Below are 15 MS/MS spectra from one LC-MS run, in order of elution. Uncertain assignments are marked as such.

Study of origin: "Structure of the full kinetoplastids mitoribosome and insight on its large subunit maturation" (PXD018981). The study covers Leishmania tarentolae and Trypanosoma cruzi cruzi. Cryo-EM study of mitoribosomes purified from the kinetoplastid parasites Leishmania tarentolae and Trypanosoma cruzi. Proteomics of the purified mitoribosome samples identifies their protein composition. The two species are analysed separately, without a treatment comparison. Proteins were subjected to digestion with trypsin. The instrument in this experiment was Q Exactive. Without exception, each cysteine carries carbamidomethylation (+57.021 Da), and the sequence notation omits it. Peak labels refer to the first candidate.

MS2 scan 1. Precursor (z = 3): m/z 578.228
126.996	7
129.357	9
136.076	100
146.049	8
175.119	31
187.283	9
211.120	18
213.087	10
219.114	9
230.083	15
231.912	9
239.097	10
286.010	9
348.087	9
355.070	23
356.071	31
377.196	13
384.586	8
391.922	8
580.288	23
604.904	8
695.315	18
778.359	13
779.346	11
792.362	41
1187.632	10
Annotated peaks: 136.076 Y immonium, 175.119 y1, 213.087 internal-DP, 580.288 y4, 695.315 y5, 792.362 y6
Possible peptides:
1. YM[+15.9949]GHSM[+15.9949]SDPDNQYR (0.90)

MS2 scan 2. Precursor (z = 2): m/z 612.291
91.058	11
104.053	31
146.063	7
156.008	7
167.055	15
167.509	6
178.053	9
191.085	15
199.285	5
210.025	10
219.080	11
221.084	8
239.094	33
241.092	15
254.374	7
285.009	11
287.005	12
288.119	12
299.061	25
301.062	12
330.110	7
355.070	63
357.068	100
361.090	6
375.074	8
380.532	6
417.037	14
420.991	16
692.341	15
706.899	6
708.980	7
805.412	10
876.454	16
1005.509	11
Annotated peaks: 104.053 M immonium, 191.085 a2, 219.080 b2, 288.119 internal-SEA, 330.110 b3-H2O, 692.341 y5, 805.412 y6, 876.454 y7, 1005.509 y8
Possible peptides:
1. MSEALEEMRK (0.90)

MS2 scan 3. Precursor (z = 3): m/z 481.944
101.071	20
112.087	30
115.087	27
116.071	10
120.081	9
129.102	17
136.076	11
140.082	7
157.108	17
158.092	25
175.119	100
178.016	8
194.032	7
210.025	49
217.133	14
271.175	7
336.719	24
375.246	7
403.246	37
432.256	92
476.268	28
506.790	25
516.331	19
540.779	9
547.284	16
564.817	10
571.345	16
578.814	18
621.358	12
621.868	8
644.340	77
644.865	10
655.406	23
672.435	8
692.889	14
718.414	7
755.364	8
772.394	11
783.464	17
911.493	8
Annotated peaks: 101.071 Q immonium, 112.087 R-NH3 immonium, 120.081 F immonium, 157.108 y1-H2O, 158.092 y1-NH3, 175.119 y1, 271.175 y2-NH3, 336.719 b5++, 375.246 a3, 403.246 b3, 432.256 y4, 476.268 prec-NH3+++, 506.790 b8++, 516.331 b4, 547.284 y5, 578.814 b10++, 644.340 y6, 655.406 b5-NH3, 672.435 b5, 755.364 y7-NH3, 772.394 y7, 783.464 b6-NH3
Possible peptides:
1. RFVIRQPDGSLR (0.99)

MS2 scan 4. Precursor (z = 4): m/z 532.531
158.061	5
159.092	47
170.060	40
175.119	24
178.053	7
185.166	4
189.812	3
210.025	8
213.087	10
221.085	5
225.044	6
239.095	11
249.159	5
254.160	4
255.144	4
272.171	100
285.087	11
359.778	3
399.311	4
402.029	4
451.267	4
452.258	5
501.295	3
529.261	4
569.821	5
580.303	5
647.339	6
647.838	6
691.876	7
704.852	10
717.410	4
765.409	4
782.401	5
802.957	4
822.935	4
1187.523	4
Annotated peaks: 175.119 y1, 254.160 y2-H2O, 255.144 y2-NH3, 272.171 y2, 569.821 b9++, 691.876 b11++, 717.410 b6, 765.409 b12++
Possible peptides:
1. GRIVQYHRQPFFNPDPR (0.90)

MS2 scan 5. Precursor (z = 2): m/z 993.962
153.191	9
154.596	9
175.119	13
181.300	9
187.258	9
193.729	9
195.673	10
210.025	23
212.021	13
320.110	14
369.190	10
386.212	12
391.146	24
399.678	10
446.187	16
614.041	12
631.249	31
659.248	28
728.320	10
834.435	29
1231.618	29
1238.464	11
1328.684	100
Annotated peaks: 175.119 y1, 320.110 b3, 369.190 y3-NH3, 386.212 y3, 391.146 b4, 631.249 a6, 659.248 b6, 834.435 y7, 1231.618 y11, 1328.684 y12
Possible peptides:
1. GMMAMHPPGKDGIFMPNR (0.90)

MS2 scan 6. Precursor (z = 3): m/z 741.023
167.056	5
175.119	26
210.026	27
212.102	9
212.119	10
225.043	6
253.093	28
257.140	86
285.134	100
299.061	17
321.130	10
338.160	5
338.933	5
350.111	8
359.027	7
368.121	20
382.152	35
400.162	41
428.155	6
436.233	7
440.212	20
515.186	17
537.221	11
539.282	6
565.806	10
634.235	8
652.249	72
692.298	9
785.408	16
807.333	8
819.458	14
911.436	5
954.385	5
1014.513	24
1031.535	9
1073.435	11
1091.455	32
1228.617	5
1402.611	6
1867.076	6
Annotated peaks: 175.119 y1, 212.102 internal-PN, 253.093 internal-DH, 257.140 a2, 285.134 b2, 368.121 internal-DHD, 382.152 b3-H2O, 400.162 b3, 436.233 y3, 440.212 internal-DPNL, 515.186 internal-FDHD, 537.221 b4, 539.282 internal-PNLDV, 565.806 y9++, 634.235 b5-H2O, 652.249 b5, 785.408 y13++, 819.458 y6, 1014.513 y8-NH3, 1031.535 y8, 1073.435 b9-H2O, 1091.455 b9, 1228.617 y10-NH3, 1402.611 b12
Possible peptides:
1. HFDHDPNLDVPDLNRFNR (0.99)

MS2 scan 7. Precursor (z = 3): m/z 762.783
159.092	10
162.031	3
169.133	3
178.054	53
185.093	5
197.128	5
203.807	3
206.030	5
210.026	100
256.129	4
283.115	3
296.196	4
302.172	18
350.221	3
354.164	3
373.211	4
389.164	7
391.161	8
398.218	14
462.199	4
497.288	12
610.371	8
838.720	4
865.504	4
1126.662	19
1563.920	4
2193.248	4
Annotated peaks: 398.218 b3, 497.288 b4, 610.371 b5, 865.504 b8, 1126.662 y9
Possible peptides:
1. LFHVIPGTPVVPVEKLKEQR (0.90)

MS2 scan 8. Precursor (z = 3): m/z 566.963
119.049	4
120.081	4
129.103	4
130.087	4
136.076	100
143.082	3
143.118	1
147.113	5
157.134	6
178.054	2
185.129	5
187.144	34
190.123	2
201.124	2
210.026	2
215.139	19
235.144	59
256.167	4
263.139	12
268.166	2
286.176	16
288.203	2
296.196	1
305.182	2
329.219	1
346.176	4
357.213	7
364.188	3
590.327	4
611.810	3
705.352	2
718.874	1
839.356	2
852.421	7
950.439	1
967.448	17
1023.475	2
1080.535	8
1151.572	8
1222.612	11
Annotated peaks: 120.081 F immonium, 129.103 y1-H2O, 130.087 y1-NH3, 136.076 Y immonium, 143.082 internal-AA, 147.113 y1, 157.134 internal-LA-CO, 185.129 internal-LA, 187.144 internal-TL-CO, 201.124 internal-VT, 215.139 internal-TL, 235.144 a2, 256.167 internal-LAA, 263.139 b2, 268.166 internal-TLA-H2O, 286.176 internal-TLA, 305.182 y3, 346.176 b3-H2O, 357.213 internal-TLAA, 364.188 b3, 590.327 y5, 611.810 y11++, 705.352 y6, 718.874 y13++, 852.421 y7, 967.448 y8, 1080.535 y9, 1151.572 y10, 1222.612 y11
Possible peptides:
1. YVTLAAIDFDREGTK (0.99)

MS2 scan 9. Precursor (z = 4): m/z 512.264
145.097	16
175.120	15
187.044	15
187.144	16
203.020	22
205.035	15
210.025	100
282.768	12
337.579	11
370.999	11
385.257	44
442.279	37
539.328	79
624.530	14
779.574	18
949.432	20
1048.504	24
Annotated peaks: 145.097 a2, 175.120 y1, 385.257 y3, 442.279 y4, 539.328 y5, 949.432 b8, 1048.504 b9
Possible peptides:
1. ATNEKEFEVMITNPGPLR (0.90)

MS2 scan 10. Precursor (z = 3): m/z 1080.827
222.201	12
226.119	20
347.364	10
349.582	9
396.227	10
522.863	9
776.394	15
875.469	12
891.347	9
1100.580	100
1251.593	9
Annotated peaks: 226.119 internal-QP, 396.227 internal-PQVA, 776.394 y8, 875.469 y9, 891.347 b8, 1100.580 y11
Possible peptides:
1. VSCADCPTPYSKDIEMASQPQVADVMAAAK (0.60)

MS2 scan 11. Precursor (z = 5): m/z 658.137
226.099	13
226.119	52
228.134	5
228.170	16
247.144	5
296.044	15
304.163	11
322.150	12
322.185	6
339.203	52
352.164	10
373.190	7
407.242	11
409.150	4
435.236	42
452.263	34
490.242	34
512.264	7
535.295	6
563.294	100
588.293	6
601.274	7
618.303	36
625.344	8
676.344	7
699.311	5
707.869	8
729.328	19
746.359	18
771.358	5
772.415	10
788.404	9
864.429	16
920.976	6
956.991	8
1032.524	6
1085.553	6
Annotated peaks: 226.119 internal-QP, 228.134 internal-VQ, 247.144 internal-FV, 304.163 y2, 322.150 b3, 322.185 internal-HAL, 339.203 internal-PLQ, 352.164 internal-FGF, 373.190 internal-PQF, 407.242 a4, 435.236 b4, 490.242 y3, 563.294 b5, 601.274 y4-NH3, 618.303 y4, 676.344 internal-PQFGFV, 699.311 internal-PTDNRD, 707.869 y11++, 729.328 y5-NH3, 746.359 y5, 788.404 b7, 864.429 y14++, 920.976 y15++
Possible peptides:
1. SHPLQPQFGFVHALPTDNRDAIVQQWER (0.90)

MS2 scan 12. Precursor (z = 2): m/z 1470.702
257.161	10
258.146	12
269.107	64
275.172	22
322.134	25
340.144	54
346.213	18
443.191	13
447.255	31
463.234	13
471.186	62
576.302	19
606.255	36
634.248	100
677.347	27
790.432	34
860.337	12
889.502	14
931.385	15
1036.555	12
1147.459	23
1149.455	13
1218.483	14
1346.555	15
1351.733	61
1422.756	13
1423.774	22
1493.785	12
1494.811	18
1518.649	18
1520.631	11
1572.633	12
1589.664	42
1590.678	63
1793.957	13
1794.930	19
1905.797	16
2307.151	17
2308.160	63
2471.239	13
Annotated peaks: 257.161 y2-H2O, 258.146 y2-NH3, 269.107 b2, 275.172 y2, 322.134 b3-H2O, 340.144 b3, 346.213 y3, 443.191 a4, 447.255 y4, 463.234 internal-PAFF, 471.186 b4, 576.302 y5, 606.255 a5, 634.248 b5, 677.347 y6, 790.432 y7, 860.337 b7, 889.502 y8, 931.385 b8, 1036.555 y9, 1147.459 b10, 1218.483 b11, 1346.555 b12, 1351.733 y12, 1422.756 y13, 1493.785 y14, 1518.649 b14, 1572.633 b15-NH3, 1589.664 b15, 1590.678 b15 iso1, 1793.957 y17, 2307.151 y22
Possible peptides:
1. HMAMYPEATDAQTAAPAFFVLTETAQK (0.99)

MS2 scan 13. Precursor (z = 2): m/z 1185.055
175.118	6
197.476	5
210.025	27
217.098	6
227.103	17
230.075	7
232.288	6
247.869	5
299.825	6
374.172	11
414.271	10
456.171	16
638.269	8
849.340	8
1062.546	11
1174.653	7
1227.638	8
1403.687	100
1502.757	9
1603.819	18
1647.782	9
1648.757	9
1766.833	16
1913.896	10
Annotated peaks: 175.118 y1, 227.103 internal-PE, 230.075 b2, 374.172 internal-PEF, 456.171 b4, 849.340 b7-H2O, 1062.546 y10, 1403.687 y13, 1502.757 y14, 1603.819 y15, 1766.833 y16, 1913.896 y17
Possible peptides:
1. DNPEFYTVPEDSMETIGGVLR (0.90)

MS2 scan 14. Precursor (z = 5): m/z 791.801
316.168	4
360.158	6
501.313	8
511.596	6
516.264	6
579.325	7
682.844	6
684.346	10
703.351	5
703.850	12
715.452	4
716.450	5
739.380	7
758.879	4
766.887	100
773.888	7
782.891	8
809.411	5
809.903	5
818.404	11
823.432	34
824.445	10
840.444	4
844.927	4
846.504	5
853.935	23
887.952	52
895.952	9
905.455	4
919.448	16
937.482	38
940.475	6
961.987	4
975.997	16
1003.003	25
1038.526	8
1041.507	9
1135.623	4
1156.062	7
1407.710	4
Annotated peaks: 316.168 internal-PAF, 360.158 internal-MVE, 511.596 y12+++, 579.325 internal-PPIRD, 682.844 y10++, 684.346 y5, 766.887 y12++, 823.432 y13++, 840.444 y6, 887.952 y14++, 895.952 b17-H2O++, 937.482 y15++, 940.475 b18++, 975.997 b19++, 1003.003 y16++, 1038.526 y17++, 1041.507 b20++, 1135.623 b10
Possible peptides:
1. MLPPIRDPSKPDATMASAAMVELPAFFTERPPWER (0.90)

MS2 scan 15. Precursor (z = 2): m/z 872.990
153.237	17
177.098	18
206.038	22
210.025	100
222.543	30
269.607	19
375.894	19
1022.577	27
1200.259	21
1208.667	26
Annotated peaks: 1022.577 y8, 1208.667 y10
Possible peptides:
1. [-17.0265]-QALLQSVDHLLQLQR (0.60)